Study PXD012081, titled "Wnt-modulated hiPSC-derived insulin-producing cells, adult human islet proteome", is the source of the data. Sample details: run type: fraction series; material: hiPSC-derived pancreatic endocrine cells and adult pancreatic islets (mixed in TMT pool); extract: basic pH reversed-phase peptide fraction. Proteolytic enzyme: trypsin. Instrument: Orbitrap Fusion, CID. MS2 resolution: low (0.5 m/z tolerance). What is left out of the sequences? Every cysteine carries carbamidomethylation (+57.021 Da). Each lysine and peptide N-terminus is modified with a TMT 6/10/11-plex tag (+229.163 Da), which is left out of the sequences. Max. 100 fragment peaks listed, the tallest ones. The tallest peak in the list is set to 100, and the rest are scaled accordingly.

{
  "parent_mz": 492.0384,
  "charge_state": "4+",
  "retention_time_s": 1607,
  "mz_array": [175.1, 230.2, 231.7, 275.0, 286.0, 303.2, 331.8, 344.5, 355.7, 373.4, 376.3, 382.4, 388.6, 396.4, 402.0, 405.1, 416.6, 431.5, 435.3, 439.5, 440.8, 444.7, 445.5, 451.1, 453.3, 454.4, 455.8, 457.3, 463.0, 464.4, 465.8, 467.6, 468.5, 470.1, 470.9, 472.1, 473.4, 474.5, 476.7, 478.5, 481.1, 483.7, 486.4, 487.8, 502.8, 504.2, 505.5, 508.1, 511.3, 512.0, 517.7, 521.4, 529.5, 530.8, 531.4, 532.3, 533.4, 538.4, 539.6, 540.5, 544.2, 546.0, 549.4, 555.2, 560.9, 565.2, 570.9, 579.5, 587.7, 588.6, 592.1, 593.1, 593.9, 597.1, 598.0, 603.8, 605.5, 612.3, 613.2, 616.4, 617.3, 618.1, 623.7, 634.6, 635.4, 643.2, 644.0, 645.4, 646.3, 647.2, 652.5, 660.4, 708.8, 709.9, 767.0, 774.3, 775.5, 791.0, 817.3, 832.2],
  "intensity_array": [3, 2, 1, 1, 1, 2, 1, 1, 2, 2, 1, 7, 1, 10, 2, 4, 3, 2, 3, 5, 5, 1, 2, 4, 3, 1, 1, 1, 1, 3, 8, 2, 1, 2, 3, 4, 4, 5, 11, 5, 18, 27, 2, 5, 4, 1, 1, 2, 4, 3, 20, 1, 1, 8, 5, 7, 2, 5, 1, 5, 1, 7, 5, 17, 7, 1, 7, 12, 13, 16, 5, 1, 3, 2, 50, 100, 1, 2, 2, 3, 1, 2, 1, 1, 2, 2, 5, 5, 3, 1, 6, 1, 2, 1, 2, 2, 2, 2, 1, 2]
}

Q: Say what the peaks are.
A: 175.1: y1 +R | 587.7: y8(2+) | 549.4: b2 +RY | 396.4: b4(2+) +LE | 483.7: b8(3+) | 517.7: b9(3+) +T | 555.2: b10(3+) +L | 598.0: b11(3+) +Q | 532.3: b2-17 | 533.4: b2-17+i

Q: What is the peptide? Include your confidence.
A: RYLENGKETLQR
Estimated confidence: 99%

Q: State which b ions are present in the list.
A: b2, b4, b8, b9, b10 and b11.

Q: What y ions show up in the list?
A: y1 and y8.